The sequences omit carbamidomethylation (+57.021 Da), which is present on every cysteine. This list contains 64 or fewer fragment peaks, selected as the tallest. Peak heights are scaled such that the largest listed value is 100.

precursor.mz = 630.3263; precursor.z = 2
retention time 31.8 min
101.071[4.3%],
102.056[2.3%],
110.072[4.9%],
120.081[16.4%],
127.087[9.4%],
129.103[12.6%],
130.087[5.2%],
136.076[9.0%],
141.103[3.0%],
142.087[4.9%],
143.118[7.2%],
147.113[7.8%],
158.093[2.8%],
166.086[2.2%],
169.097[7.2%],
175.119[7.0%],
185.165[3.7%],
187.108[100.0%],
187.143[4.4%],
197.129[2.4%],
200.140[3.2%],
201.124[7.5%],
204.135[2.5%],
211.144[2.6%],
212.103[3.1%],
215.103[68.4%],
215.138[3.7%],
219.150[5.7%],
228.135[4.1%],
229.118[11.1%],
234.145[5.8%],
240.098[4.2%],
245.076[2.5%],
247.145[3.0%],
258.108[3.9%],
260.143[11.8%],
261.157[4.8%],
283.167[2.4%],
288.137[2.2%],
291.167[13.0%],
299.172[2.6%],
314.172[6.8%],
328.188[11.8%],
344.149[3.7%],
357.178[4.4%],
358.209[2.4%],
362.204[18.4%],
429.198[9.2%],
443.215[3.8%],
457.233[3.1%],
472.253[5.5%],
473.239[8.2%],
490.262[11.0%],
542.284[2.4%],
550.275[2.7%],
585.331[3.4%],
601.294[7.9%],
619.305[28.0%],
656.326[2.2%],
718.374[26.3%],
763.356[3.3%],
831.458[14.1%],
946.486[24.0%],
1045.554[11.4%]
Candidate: DVVDLVEQAGSK
Posterior probability: 99%
Mods: none
Chemical formula: C53H90N14O21
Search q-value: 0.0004
Observed mass: 1258.638 Da
Order not shown by the fragments: D1-V2
Explained peaks: {"immonium Q": 101.071, "immonium E": 102.056, "y1-H2O": 129.103, "y1-NH3": 130.087, "y1": 147.113, "a2": 187.108, "internal DL-CO": 201.124, "b2": 215.103, "internal DL": 229.118, "y2": 234.145, "internal EQ-H2O": 240.098, "internal EQ": 258.108, "y3": 291.167, "b3": 314.172, "internal VDL": 328.188, "internal VEQ": 357.178, "y4": 362.204, "b4": 429.198, "internal DLVE": 457.233, "y5-H2O": 472.253, "y5-NH3": 473.239, "y5": 490.262, "b5": 542.284, "y6-H2O": 601.294, "y6": 619.305, "y7": 718.374, "y8": 831.458, "y9": 946.486, "y10": 1045.554}

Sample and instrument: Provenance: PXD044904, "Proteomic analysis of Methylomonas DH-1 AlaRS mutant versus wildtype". In terms of species, the sample is from Methylomonas sp. Experimental condition: strain: DH-1; material: cells; medium: nitrate mineral salts medium with 20% methane. The enzyme used for digestion was trypsin. How were the spectra acquired? On Q Exactive Plus, using HCD.